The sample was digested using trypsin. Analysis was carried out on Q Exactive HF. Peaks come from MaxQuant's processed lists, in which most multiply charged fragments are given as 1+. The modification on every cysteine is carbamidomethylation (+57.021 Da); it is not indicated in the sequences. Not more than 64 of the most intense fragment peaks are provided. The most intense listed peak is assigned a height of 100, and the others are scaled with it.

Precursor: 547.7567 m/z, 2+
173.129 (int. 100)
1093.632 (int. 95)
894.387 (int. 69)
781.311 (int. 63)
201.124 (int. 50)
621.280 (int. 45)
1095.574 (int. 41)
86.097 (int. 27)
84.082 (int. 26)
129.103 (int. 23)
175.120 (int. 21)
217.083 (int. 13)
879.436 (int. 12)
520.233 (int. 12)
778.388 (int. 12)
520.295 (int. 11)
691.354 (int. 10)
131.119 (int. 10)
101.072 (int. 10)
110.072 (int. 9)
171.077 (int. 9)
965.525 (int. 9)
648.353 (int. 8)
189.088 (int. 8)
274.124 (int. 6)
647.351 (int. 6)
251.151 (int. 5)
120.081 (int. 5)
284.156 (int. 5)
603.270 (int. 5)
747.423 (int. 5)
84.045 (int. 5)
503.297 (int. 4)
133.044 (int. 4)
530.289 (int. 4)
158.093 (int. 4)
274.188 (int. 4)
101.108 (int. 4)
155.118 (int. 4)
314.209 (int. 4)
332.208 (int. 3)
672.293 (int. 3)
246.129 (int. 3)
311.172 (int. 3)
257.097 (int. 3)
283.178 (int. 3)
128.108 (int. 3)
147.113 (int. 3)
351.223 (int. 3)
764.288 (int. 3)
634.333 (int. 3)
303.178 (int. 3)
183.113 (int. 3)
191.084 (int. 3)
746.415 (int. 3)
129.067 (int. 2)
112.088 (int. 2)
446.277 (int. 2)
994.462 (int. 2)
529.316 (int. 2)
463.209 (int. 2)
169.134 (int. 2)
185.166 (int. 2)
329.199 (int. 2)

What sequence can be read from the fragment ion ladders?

The neutral mass is 1093.499 Da for the 2+ precursor at m/z 547.7567.

y ladder as read from the C-terminus, with water plus a proton (19.018) as the base:
y1 175.120: +156.102 = R
y? 303.178: +128.058 = a gap that fits Q, or A + G (order open)
y? 463.209: +160.031 = C(+57.02)
y? 520.233: +57.024 = G
y? 621.280: +101.047 = T
y? 781.311: +160.031 = C(+57.02)
y? 894.387: +113.076 = L/I
Whole peptide (MH+) minus the last y ion: 200.12 = a gap that fits L/I + S, or T + V (order open)

b series, read from the N-terminus, beginning at a proton (1.007):
b2 201.124: +200.117 = a gap that fits L/I + S, or T + V (order open)
b3 314.209: +113.085 = L/I

Reading, N- to C-terminus: [200.117 Da]LCTGC[128.058 Da]R (unresolved stretches are given as masses). L = Leu or Ile.

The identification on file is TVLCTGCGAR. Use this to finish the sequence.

200.117: TV, 200.116 by calculation
128.058: GA, 128.059 by calculation
Whole peptide: calculated 1093.501 Da, measured 1093.499.

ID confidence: 99%
Ions assigned: imm(L/I) = 86.10, GA-CO internal = 101.07, imm(R-NH3) = 112.09, GA internal = 129.07, imm(C(cam)) = 133.04, y1-NH3+ = 158.09, a2+ = 173.13, y1+ = 175.12, b2-H2O+ = 183.11, b2+ = 201.12, LC-CO internal = 246.13, LC internal = 274.12, y3+ = 303.18, b3+ = 314.21, y4+ = 463.21, y5+ = 520.23, y6-H2O+ = 603.27, y6+ = 621.28, y7-NH3+ = 764.29, y7+ = 781.31, y8+ = 894.39